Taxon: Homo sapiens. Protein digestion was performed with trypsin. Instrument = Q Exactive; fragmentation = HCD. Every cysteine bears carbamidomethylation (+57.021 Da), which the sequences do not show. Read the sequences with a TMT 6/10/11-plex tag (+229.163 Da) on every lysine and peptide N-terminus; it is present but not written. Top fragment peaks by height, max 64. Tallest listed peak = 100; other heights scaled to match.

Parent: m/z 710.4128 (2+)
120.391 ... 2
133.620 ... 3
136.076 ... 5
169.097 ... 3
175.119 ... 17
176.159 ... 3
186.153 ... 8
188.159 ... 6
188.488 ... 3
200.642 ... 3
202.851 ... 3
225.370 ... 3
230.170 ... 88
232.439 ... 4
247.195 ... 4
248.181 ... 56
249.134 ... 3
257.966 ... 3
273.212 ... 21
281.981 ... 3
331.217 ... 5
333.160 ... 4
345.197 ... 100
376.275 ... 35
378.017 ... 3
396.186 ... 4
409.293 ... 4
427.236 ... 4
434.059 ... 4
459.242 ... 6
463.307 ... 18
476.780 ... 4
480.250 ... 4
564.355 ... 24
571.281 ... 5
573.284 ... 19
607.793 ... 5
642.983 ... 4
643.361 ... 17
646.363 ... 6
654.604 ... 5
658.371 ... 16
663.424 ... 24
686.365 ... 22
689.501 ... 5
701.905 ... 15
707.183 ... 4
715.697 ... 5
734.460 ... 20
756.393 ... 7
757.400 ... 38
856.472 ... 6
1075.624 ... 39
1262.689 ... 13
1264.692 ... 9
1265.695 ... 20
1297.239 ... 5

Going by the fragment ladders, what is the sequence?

The neutral mass of the precursor (m/z 710.4128, 2+) is 1418.811 Da.

y ladder, read from the C-terminal end, beginning with water plus a proton (19.018):
y1 376.275: +357.257 = K(+229.16)
y2 463.307: +87.032 = S
y3 564.355: +101.048 = T
y4 663.424: +99.069 = V
y5 734.460: +71.036 = A
y(n) 1075.624: +341.164 = an unassigned stretch
Delta mass, final y ion to intact peptide (MH+): 344.19 = a mass that would fit D, after taking off the terminal +229.16

b ladder, starting at 1.007 for a proton, read from the N-terminus:
b1 345.197: +344.190 = a mass that would fit D, after taking off the terminal +229.16
b2 459.242: +114.045 = N
b3 573.284: +114.042 = N
b4 686.365: +113.081 = L/I
b5 757.400: +71.035 = A
b6 856.472: +99.072 = V
MH+ minus water minus the last b ion: 545.34 = an unassigned stretch

Sequence with mass gaps: [344.190 Da]NNLAVTSK. L is written for L/I.

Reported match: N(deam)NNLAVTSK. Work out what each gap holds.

(tmt)-N(deam) weighs 344.190, for the gap of 344.190.
Calculated mass 1418.813 Da; observed 1418.811 Da.

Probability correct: 99%
Fragment annotation:
* 230.17 = intact tag
* 345.20 = b(1)
* 376.28 = y(1)
* 459.24 = b(2)
* 463.31 = y(2)
* 564.36 = y(3)
* 573.28 = b(3)
* 658.37 = a(4)
* 663.42 = y(4)
* 686.37 = b(4)
* 701.91 = prec-NH3++
* 734.46 = y(5)
* 757.40 = b(5)
* 856.47 = b(6)
* 1075.62 = y(8)